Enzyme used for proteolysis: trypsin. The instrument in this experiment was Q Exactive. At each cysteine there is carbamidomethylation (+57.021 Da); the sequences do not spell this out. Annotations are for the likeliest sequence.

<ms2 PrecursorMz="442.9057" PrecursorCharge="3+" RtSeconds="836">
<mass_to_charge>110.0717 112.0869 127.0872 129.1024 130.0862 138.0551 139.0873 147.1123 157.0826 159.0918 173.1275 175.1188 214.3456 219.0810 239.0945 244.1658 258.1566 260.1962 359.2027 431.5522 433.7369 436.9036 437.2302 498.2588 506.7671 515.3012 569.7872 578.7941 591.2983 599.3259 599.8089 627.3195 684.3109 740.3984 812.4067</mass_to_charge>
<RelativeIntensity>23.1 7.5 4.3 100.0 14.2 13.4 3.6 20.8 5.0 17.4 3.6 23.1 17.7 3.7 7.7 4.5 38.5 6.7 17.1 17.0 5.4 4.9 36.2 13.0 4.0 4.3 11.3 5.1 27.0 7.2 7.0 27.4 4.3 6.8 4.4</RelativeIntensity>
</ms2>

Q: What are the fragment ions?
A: 258.16 [y4++] | 437.23 [prec-NH3+++] | 591.30 [y9-NH3++] | 175.12 [y1] | 159.09 [imm. W] | 359.20 [y3] | 498.26 [y8-NH3++] | 112.09 [imm. R-NH3] | 599.81 [y9++] | 433.74 [y7-NH3++] | 436.90 [prec-H2O+++] | 812.41 [b6] | 515.30 [y4] | 506.77 [y8++]

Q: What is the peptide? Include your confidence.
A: KWERPDRPSR
Match probability: 99%